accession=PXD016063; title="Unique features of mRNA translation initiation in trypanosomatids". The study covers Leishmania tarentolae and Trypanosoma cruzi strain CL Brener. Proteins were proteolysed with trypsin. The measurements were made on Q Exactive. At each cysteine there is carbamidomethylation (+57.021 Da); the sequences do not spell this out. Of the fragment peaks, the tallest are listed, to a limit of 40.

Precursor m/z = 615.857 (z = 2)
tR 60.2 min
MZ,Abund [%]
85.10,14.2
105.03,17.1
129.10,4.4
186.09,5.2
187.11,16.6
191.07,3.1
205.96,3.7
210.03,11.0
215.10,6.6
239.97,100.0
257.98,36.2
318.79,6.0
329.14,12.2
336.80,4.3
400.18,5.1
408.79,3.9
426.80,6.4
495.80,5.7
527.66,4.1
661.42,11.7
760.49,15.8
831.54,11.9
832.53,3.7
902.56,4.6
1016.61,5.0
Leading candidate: DVNAAVATIKTK (strong, 90%)
Chemical formula: C53H95N15O18; Theoretical neutral mass: 1229.6980 Da; Share of listed intensity explained: 29%; Backbone bonds with an ion: 5 of 11; Neutral mass: 1229.699 Da
Fragment matches: [(129.10, "y1-H2O+"), (187.11, "a2+"), (215.10, "b2+"), (329.14, "b3+"), (400.18, "b4+"), (661.42, "y6+"), (760.49, "y7+"), (831.54, "y8+"), (902.56, "y9+"), (1016.61, "y10+")]